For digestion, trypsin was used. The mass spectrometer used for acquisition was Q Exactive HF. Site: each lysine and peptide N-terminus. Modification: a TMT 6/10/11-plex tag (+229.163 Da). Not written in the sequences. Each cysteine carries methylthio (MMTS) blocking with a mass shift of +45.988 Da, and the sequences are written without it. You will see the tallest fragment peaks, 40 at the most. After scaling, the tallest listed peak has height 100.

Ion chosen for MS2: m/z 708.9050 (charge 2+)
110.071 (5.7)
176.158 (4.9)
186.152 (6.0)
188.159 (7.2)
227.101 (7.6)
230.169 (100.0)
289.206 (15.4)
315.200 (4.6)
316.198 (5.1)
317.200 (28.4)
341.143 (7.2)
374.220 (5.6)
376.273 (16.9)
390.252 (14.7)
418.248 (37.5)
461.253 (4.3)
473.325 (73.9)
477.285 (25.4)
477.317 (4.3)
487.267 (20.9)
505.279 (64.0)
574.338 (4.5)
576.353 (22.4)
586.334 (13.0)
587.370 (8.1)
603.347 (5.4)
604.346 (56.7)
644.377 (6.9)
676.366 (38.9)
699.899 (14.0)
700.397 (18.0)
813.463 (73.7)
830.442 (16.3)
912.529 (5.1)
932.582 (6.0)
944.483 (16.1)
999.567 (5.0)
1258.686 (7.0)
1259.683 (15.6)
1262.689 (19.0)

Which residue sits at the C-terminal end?
K (lysine).

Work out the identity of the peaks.
ion	m/z
intact tag	230.17
y2	473.33
y5	813.46
b3	505.28
b4	604.35
b2	418.25
b1	317.20
a3	477.29
a4	576.35
b3-H2O	487.27
prec-NH3++	700.40
y1	376.27
b6	830.44
b7	944.48
a1	289.21
a2	390.25
prec-H2O++	699.90
b4-H2O	586.33
y3	587.37
int PE	227.10
int PEN	341.14
y6	912.53
y7	999.57

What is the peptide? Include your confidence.
STSVPENPK
Reliability: 99%
Close rivals: none close

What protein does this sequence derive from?
Glucocorticoid receptor (Nr3c1, P06536, Rattus norvegicus), residues 153 to 161; the same sequence is also encoded elsewhere (other genes: 1).